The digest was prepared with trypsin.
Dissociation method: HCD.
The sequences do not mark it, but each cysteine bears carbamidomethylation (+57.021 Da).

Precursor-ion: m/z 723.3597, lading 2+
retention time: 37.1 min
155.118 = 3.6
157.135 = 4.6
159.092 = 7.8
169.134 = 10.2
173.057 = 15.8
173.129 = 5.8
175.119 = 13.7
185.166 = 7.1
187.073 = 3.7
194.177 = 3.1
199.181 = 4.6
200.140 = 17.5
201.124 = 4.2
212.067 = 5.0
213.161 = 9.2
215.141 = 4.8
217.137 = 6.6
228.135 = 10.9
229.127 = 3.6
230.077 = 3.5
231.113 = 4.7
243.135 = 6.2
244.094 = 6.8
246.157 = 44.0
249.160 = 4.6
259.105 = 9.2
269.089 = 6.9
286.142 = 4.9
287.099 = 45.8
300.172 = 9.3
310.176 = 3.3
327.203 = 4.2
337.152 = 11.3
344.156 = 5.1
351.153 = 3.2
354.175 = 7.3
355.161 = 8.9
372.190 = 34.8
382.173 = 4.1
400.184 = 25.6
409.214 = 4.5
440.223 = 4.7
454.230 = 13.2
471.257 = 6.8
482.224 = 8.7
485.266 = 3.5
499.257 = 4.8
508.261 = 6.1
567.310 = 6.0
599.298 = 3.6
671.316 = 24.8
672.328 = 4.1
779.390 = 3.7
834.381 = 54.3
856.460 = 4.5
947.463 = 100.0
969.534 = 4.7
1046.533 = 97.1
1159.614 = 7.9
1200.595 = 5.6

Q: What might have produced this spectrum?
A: GDNIVLYYFDAR, 0.99

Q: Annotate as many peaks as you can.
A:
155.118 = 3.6 ?
157.135 = 4.6 ?
159.092 = 7.8 ?
169.134 = 10.2 ?
173.057 = 15.8 b2
173.129 = 5.8 ?
175.119 = 13.7 y1
185.166 = 7.1 int. IV-CO
187.073 = 3.7 int. DA
194.177 = 3.1 ?
199.181 = 4.6 ?
200.140 = 17.5 int. NI-CO
201.124 = 4.2 ?
212.067 = 5.0 ?
213.161 = 9.2 int. IV
215.141 = 4.8 ?
217.137 = 6.6 ?
228.135 = 10.9 int. NI
229.127 = 3.6 y2-NH3
230.077 = 3.5 int. DN
231.113 = 4.7 ?
243.135 = 6.2 ?
244.094 = 6.8 ?
246.157 = 44.0 y2
249.160 = 4.6 ?
259.105 = 9.2 a3
269.089 = 6.9 b3-H2O
286.142 = 4.9 ?
287.099 = 45.8 b3
300.172 = 9.3 ?
310.176 = 3.3 ?
327.203 = 4.2 int. NIV
337.152 = 11.3 ?
344.156 = 5.1 y3-NH3
351.153 = 3.2 ?
354.175 = 7.3 ?
355.161 = 8.9 ?
372.190 = 34.8 a4
382.173 = 4.1 b4-H2O
400.184 = 25.6 b4
409.214 = 4.5 ?
440.223 = 4.7 ?
454.230 = 13.2 ?
471.257 = 6.8 a5
482.224 = 8.7 b5-NH3
485.266 = 3.5 ?
499.257 = 4.8 b5
508.261 = 6.1 ?
567.310 = 6.0 ?
599.298 = 3.6 ?
671.316 = 24.8 y5
672.328 = 4.1 ?
779.390 = 3.7 ?
834.381 = 54.3 y6
856.460 = 4.5 ?
947.463 = 100.0 y7
969.534 = 4.7 ?
1046.533 = 97.1 y8
1159.614 = 7.9 y9
1200.595 = 5.6 ?

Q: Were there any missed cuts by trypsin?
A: No, none.

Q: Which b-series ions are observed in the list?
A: b2, b3, b4 and b5.

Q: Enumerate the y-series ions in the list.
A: y1, y2, y5, y6, y7, y8 and y9.

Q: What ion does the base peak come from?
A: m/z 947.463: y7, the last 7 residues (LYYFDAR), charge 1+.